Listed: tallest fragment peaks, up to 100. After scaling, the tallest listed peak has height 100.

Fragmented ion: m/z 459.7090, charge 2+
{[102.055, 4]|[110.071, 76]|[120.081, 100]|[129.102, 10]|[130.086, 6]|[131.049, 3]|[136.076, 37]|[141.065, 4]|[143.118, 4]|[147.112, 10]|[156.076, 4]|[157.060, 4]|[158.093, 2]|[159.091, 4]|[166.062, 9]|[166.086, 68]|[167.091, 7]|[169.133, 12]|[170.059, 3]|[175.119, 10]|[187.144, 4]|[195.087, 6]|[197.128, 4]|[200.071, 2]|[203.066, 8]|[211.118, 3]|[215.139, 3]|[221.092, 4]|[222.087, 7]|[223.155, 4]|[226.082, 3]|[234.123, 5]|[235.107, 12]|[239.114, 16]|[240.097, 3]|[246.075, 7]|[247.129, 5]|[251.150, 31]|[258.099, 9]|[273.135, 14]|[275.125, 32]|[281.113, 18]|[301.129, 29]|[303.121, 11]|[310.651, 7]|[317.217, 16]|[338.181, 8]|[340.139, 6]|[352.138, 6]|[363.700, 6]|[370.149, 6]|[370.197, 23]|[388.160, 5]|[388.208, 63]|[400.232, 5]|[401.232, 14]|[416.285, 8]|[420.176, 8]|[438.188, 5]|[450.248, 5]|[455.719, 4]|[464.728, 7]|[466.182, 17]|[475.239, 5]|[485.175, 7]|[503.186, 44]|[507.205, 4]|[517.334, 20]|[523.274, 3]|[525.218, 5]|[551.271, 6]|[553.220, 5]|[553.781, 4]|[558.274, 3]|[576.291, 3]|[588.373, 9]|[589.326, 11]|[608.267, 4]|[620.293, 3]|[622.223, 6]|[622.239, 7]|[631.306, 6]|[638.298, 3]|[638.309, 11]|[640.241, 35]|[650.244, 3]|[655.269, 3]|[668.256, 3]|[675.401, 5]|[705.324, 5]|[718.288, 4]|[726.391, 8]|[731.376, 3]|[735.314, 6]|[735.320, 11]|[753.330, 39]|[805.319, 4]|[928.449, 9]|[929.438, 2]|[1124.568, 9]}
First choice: LHHYSDF
Match confidence: confident
Other contenders: -
Mods: none
Error: +0.3 ppm
Share of listed intensity explained: 58%
Backbone bonds with an ion: 6 of 6
Neutral mass: 917.403 Da
What each peak is:
- immonium H, 110.071
- immonium F, 120.081
- immonium Y, 136.076
- y1, 166.086
- y1 M+1, 167.091
- int(SD), 203.066
- a2, 223.155
- int(HH-28), 247.129
- b2, 251.150
- int(HY-28), 273.135
- int(HH), 275.125
- y2, 281.113
- int(HY), 301.129
- b5-18^2, 310.651
- int(HYS-18), 370.149
- b3-18, 370.197
- int(HYS), 388.160
- b3, 388.208
- int(HHY), 438.188
- int(HYSD), 503.186
- a4, 523.274
- int(HHYS), 525.218
- b4, 551.271
- b5-18, 620.293
- b5, 638.309
- b6-18, 735.320
- b6, 753.330
- y6, 805.319

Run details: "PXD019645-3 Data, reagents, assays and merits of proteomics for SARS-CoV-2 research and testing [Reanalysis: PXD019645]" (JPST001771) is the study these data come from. Sample details: material: cells. Digestion enzyme: trypsin. Measured on Orbitrap Fusion Lumos.